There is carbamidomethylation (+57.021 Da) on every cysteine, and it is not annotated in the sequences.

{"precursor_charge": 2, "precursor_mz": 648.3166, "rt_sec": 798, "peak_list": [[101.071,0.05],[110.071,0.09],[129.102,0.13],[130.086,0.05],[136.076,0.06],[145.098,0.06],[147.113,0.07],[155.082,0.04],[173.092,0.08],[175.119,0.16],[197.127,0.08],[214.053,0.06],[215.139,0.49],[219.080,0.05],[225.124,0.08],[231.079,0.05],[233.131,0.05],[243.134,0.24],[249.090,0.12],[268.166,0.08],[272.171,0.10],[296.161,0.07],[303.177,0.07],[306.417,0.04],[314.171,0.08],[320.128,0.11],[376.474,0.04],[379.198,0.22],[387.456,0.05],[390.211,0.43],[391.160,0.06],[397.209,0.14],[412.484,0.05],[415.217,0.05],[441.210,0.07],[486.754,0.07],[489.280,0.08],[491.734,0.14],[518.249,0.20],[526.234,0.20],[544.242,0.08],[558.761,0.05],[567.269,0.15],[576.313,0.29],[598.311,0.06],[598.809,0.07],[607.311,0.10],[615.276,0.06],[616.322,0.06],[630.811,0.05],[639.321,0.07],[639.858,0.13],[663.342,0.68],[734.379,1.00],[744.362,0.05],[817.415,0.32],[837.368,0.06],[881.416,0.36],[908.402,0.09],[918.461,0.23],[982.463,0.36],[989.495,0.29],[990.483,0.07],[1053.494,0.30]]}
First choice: ELATM(ox)ASSVSQR - very strong, 99%
Explained intensity: 75%
Protein: Methyl-accepting chemotaxis protein HlyB (hlyB, P15492)
Location: 279-290
Organism: Vibrio cholerae
Neutral mass: 1294.619 Da
Stretches of unproven order: E1-L2
Peak annotations: immonium Q = 101.071; internal AT-CO = 145.098; internal AT-H2O = 155.082; internal AT = 173.092; y1 = 175.119; a2 = 215.139; internal M(ox)A = 219.080; b2-H2O = 225.124; internal TM(ox)-H2O = 231.079; b2 = 243.134; internal TM(ox) = 249.090; b3-H2O = 296.161; y2 = 303.177; b3 = 314.171; internal ATM(ox) = 320.128; y3 = 390.211; b4-H2O = 397.209; b4 = 415.217; y8++ = 441.210; y4 = 489.280; y9++ = 491.734; y10-H2O++ = 518.249; b5-H2O = 544.242; y5 = 576.313; b6-H2O = 615.276; precursor-CH4SO++ = 616.322; precursor-H2O++ = 639.321; y6 = 663.342; y7 = 734.379; y8-CH4SO = 817.415; y8 = 881.416; y9-CH4SO = 918.461; y9 = 982.463; y10-CH4SO = 989.495; y10 = 1053.494

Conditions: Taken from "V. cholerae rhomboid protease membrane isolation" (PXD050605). This sample is of Vibrio cholerae O1 biovar El Tor str. N16961 origin. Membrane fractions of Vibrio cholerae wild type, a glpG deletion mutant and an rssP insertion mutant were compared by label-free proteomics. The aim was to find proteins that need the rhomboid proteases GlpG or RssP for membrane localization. Recorded for this sample: strain: N16961; material: membrane fraction; fraction: gel band 10. Protease: trypsin. The instrument in this experiment was Orbitrap Fusion Lumos.